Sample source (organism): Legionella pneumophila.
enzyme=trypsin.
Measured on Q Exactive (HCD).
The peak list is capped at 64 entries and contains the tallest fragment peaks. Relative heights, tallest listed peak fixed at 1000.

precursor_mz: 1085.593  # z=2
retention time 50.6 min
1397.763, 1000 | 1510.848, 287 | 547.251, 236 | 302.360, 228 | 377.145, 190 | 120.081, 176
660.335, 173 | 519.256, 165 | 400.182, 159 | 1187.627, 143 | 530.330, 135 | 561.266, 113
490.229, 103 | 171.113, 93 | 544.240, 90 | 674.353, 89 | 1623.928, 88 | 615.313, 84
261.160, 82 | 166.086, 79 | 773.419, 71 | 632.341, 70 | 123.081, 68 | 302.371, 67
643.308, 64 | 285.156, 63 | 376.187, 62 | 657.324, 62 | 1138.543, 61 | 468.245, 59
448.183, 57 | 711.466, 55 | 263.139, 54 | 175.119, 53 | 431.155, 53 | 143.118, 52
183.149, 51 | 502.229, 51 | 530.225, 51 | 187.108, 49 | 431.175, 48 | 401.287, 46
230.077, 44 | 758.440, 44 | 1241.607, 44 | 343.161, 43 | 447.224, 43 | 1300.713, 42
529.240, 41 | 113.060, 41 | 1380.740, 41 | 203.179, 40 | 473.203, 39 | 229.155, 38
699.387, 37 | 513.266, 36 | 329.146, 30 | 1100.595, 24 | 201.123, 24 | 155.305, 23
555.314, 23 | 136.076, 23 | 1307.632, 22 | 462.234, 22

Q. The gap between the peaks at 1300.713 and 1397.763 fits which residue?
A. Measured gap 97.050 versus residue mass 97.053: a match to proline (P).

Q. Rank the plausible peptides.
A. AVNDFILPISNEVIDELIR
Conf.: confident, 99%

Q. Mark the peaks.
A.
1397.763	y12
1510.848	y13
547.251	b5
377.145	int(NDF)
120.081	Imm-F
660.335	b6
519.256	a5
400.182	b4
1187.627	y10
530.330	y4
490.229	int(NDFI)
171.113	b2
1623.928	y14
261.160	int(FI)
773.419	b7
632.341	a6
643.308	b6-NH3
285.156	b3
376.187	int(DFI)
175.119	y1
143.118	a2
530.225	b5-NH3
401.287	y3
230.077	int(ND)
758.440	y6
343.161	int(NEV)
1300.713	y11
529.240	b5-H2O
1380.740	y12-NH3
699.387	y12(2+)
329.146	int(VND)
1100.595	y9
201.123	int(IS)